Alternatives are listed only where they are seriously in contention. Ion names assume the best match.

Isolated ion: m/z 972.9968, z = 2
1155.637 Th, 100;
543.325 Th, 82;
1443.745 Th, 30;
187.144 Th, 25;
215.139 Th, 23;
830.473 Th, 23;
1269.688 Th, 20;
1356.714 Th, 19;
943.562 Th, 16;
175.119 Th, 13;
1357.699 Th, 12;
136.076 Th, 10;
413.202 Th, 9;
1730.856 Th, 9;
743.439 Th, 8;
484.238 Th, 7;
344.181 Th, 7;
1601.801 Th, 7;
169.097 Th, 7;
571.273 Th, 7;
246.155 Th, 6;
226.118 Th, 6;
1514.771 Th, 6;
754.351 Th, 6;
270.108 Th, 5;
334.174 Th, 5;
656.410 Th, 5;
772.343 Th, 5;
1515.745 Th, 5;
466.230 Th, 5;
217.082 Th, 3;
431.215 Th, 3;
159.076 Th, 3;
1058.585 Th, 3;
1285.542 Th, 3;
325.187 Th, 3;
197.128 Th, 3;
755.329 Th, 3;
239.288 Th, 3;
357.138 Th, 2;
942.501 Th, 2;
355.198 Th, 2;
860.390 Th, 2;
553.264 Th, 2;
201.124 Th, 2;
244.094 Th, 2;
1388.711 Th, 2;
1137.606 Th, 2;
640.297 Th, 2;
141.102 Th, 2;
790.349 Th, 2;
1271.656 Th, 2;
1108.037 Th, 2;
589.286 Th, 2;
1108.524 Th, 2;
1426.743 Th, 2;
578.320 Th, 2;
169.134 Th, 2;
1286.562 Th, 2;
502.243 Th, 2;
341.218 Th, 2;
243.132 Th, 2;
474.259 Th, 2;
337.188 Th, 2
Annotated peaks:
175.119 y1
246.155 y2
543.325 y5
656.410 y6
743.439 y7
830.473 y8
943.562 y9
1058.585 y10
1155.637 y11
578.320 y11²⁺
1269.688 y12
1356.714 y13
1443.745 y14
1514.771 y15
1601.801 y16
1730.856 y17
215.139 b2
344.181 b3
431.215 b4
502.243 b5
589.286 b6
790.349 b8
197.128 b2-H2O
413.202 b4-H2O
484.238 b5-H2O
571.273 b6-H2O
772.343 b8-H2O
187.144 a2
474.259 a5
159.076 internal SA
201.124 internal LS
217.082 internal ES
243.132 internal IE
Assignment: TIESASSNPDLSSIPSLAR (0.99)
Modified residues: none | Molecular formula: C81H137N23O32 | Explained intensity: 81% | Bonds covered: 15 of 18 | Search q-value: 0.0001 | Protein match: Ankyrin repeat protein 3 (GL50803_0061564, A0A644EY11) | Residues: 1545-1563 | Taxon: Giardia intestinalis | Observed mass: 1943.979 Da | Order not fixed by the main ion series: T1-I2, P15-L17

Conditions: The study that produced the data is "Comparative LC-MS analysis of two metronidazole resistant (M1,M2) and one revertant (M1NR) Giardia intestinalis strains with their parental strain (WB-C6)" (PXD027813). Sample: Giardia lamblia ATCC 50803. Recorded for this sample: material: trophozoite cells; medium: TYI-S-33; strain: WB-C6; genotype: parental, metronidazole sensitive. Peptides were generated by digestion with trypsin. The spectra come from Q Exactive Plus, and fragmentation was by HCD.